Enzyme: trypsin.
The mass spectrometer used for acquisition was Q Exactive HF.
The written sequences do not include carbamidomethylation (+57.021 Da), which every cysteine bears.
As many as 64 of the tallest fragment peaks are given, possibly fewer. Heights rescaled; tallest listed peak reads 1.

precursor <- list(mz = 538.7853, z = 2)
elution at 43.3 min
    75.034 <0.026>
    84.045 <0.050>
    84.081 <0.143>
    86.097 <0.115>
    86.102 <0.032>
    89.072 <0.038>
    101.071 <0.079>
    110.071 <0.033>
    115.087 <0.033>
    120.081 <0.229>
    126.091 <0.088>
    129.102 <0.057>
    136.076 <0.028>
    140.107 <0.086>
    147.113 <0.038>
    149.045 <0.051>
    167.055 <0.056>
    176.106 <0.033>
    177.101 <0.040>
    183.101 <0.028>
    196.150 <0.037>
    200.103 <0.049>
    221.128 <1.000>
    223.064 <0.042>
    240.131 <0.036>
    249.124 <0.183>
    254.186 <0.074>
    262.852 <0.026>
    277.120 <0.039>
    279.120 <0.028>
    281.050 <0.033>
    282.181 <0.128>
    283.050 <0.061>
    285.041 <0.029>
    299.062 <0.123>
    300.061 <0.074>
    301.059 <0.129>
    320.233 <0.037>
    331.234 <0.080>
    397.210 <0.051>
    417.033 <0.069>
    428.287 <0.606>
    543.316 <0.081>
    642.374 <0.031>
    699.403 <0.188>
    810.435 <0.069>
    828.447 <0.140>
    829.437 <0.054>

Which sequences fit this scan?
1. TFEGVDPK(prop)K (prob. 90%)

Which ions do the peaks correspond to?
84.045 imm E-H2O, 84.081 imm K-NH3, 120.081 imm F, 129.102 y1-H2O, 147.113 y1, 221.128 a2, 249.124 b2, 254.186 internal PK(prop)-CO, 277.120 internal FE, 282.181 internal PK(prop), 331.234 y2, 397.210 internal DPK(prop), 428.287 y3, 543.316 y4, 699.403 y6, 810.435 y7-H2O, 828.447 y7

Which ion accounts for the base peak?
m/z 221.128 = a2; the first 2 residues (TF), charge 1+, minus CO.